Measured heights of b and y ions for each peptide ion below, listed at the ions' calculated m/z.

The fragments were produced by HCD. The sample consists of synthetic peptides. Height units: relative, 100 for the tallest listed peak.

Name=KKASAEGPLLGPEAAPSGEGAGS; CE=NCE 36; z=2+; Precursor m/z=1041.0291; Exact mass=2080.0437
mass abundance Annotation
106.050 1 y1
163.071 8 y2
234.108 2 y3
257.197 7 b2
291.130 6 y4
328.234 4 b3
415.266 2 b4
420.173 4 y5
477.194 9 y6
486.303 6 b5
564.226 5 y7
615.346 12 b6
639.856 4 b13^2+
661.279 100 y8
672.367 8 b7
675.375 4 b14^2+
710.893 6 b15^2+
732.316 15 y9
769.420 2 b8
882.504 13 b9
895.968 2 b19^2+
924.479 2 b20^2+
959.997 2 b21^2+
995.588 27 b10
1029.448 4 y12
1052.610 11 b11
1086.470 5 y13
1278.705 3 b13
1349.742 4 b14
1420.779 9 b15

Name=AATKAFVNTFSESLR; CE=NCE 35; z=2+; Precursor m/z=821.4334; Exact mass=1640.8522
mass abundance Annotation
143.081 20 b2
175.119 32 y1
244.129 15 b3
288.203 5 y2
372.224 15 b4
375.235 24 y3
443.261 49 b5
504.278 5 y4
590.330 12 b6
591.310 17 y5
689.398 4 b7
699.872 13 y12^2+
738.378 18 y6
750.396 4 y13^2+
785.915 1 y14^2+
803.441 2 b8
839.426 21 y7
953.469 66 y8
1052.537 62 y9
1199.605 93 y10
1270.643 100 y11
1398.738 11 y12
1499.785 3 y13

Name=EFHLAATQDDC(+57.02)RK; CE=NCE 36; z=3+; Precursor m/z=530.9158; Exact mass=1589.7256
mass abundance Annotation
147.113 35 y1
232.126 26 y3^2+
289.639 27 y4^2+
347.153 9 y5^2+
414.177 84 b3
461.706 31 y7^2+
463.245 100 y3
497.225 15 y8^2+
527.261 18 b4
532.743 21 y9^2+
578.271 43 y4
589.285 21 y10^2+
598.298 21 b5
669.336 29 b6
693.298 97 y5
821.357 46 y6
922.405 31 y7
993.442 12 y8
1064.479 20 y9